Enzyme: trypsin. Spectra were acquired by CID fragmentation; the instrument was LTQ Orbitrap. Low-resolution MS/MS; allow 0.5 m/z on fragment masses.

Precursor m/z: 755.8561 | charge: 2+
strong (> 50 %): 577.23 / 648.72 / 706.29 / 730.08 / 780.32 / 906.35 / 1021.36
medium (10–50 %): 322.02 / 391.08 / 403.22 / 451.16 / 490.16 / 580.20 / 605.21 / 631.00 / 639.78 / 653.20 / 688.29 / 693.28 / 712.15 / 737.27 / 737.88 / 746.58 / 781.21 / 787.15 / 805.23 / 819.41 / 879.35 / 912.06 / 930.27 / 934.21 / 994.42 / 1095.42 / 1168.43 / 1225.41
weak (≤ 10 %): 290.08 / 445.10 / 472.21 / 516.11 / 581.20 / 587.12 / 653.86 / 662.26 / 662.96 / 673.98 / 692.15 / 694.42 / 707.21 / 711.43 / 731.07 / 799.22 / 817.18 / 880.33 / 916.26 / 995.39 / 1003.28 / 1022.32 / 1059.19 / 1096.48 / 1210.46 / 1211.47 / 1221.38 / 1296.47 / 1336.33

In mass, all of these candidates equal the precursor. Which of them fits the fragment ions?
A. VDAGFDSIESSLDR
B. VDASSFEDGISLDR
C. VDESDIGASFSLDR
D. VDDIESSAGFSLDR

Answer: A (VDAGFDSIESSLDR). Matches among the b and y ions: 18 for A, 10 for B, 10 for C and 12 for D.

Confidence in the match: high
Fragment ions: y(2) = 290.08, y(3) = 403.22, y(4) or b(5) = 490.16, y(5) = 577.23, b(6)-H2O = 587.12, b(6) = 605.21, y(12)++ = 648.72, y(6)-H2O = 688.29, b(7) = 692.15, y(6) = 706.29, y(6) 13C = 707.21, prec-H2O++ = 746.58, b(8) = 805.23, y(7) = 819.41, y(8) = 906.35, b(9)-H2O = 916.26, b(9) = 934.21, b(10)-H2O or y(9)-H2O = 1003.28, y(9) = 1021.36, y(9) 13C = 1022.32, y(10) = 1168.43, b(12) = 1221.38, y(11) = 1225.41, y(12) = 1296.47